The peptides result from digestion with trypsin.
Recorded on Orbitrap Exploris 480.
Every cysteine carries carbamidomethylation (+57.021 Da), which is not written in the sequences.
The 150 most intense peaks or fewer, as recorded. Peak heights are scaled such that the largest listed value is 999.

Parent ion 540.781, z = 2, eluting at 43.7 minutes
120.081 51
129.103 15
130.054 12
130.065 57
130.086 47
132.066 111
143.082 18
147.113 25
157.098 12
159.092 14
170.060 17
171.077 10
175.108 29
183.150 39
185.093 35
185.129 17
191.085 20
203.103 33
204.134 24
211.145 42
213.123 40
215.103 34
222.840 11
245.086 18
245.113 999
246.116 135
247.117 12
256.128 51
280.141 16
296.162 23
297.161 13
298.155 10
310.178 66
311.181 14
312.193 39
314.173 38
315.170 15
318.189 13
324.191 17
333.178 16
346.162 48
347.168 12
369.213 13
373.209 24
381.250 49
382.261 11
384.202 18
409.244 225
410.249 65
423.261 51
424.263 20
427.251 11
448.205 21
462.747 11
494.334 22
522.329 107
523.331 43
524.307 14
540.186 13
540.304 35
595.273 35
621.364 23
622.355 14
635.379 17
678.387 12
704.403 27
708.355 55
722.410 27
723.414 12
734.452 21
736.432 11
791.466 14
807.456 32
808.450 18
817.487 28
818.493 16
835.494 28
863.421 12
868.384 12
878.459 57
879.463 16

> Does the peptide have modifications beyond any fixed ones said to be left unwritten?
No.

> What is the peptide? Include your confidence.
  TTAVLFDEGK - almost certain, 99%

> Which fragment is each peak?
y1 147.113
y2 204.134
y3 333.178
y4 448.205
y5 595.273
y6 708.355
y8 878.459
b2 203.103
b4 373.209
y1-H2O 129.103
y1-NH3 130.086
y3-H2O 315.170
b2-H2O 185.093
b3-H2O 256.128
a2 175.108
F immonium 120.081
y8 M+1 879.463

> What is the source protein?
Aminopeptidase (AO090102000639, Q2U9W4, Aspergillus oryzae), residues 299 to 308.